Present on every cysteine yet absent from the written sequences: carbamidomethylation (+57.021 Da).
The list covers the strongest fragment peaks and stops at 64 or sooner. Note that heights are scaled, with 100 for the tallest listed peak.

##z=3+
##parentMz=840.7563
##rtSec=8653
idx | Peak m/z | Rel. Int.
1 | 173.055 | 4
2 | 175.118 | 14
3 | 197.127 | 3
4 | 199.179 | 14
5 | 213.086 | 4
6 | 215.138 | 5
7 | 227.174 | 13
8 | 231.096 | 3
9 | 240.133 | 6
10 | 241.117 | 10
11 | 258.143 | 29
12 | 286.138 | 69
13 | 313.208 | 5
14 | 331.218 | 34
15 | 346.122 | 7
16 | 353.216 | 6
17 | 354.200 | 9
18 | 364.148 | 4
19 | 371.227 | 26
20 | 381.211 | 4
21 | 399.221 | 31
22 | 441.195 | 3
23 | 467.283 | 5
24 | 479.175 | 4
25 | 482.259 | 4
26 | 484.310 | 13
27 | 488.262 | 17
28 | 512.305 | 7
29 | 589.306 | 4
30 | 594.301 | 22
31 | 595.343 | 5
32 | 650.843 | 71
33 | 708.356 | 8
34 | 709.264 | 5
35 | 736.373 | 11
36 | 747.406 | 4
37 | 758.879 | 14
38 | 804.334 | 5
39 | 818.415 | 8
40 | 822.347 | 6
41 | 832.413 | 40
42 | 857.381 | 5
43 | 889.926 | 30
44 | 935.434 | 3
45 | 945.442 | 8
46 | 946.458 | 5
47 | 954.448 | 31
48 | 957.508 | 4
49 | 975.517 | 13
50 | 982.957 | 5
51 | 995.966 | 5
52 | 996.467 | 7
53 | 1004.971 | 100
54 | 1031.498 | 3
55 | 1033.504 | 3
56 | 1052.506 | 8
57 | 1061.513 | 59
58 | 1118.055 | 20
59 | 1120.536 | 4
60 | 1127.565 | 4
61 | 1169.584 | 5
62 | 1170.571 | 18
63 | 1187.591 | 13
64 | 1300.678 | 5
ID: N[Deamidated]GILLTEDFTDIPDVETVTDRR, confident
Calculated monoisotopic mass: 2519.2391 Da; Intensity explained: 88%; Backbone bonds with an ion: 15 of 21; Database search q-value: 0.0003; From protein: Neoverrucotoxin subunit beta-like (LOC115571480, A0A671Y352); Protein positions: 496-517
Labelled peaks:
y17(2+): 1004.971
y11(2+): 650.843
b3: 286.138
y18(2+): 1061.513
y14(2+): 832.413
y2: 331.218
b4: 399.221
y16(2+): 954.448
y15(2+): 889.926
a3: 258.143
a4: 371.227
y10(2+): 594.301
y19(2+): 1118.055
y10-NH3: 1170.571
y8(2+): 488.262
y13(2+): 758.879
int(IL-CO): 199.179
y1: 175.118
y10: 1187.591
a5: 484.310
int(IL): 227.174
y8: 975.517
y12(2+): 708.356
y18-H2O(2+): 1052.506
y16-H2O(2+): 945.442
y17-H2O(2+)+i: 996.467
b5: 512.305
int(TED): 346.122
y17-H2O(2+): 995.966
int(LT): 215.138
y2-H2O: 313.208
y10-H2O: 1169.584
b6-H2O: 595.343
y11: 1300.678
y6: 747.406
b2: 173.055
int(DFT): 364.148
int(PD): 213.086
int(DFTD): 479.175
y8-H2O: 957.508
b4-H2O: 381.211
int(LT-H2O): 197.127
int(DIPD): 441.195
int(TE): 231.096

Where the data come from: The material is from Sparus aurata. Recorded for this sample: material: skin mucus; treatment: hypoxia. For digestion, trypsin was used. The instrument used was Q Exactive.